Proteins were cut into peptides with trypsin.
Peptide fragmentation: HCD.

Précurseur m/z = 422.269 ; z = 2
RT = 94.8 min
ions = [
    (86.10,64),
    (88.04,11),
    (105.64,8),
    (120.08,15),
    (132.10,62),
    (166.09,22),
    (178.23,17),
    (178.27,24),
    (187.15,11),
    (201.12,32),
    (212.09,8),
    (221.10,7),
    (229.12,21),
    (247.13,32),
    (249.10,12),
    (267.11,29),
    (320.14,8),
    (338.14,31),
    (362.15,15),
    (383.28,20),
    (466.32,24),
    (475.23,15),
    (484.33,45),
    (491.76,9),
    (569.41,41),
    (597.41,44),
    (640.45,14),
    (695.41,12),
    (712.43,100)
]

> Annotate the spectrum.
132.10 is y1; 247.13 is y2; 383.28 is b3; 484.33 is b4; 597.41 is b5; 712.43 is b6; 229.12 is y2-H2O; 466.32 is b4-H2O; 695.41 is b6-NH3; 569.41 is a5; 86.10 is immonium L/I; 88.04 is immonium D

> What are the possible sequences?
* RILTLDL - 95%

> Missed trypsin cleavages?
The number of missed sites is 1: after R1.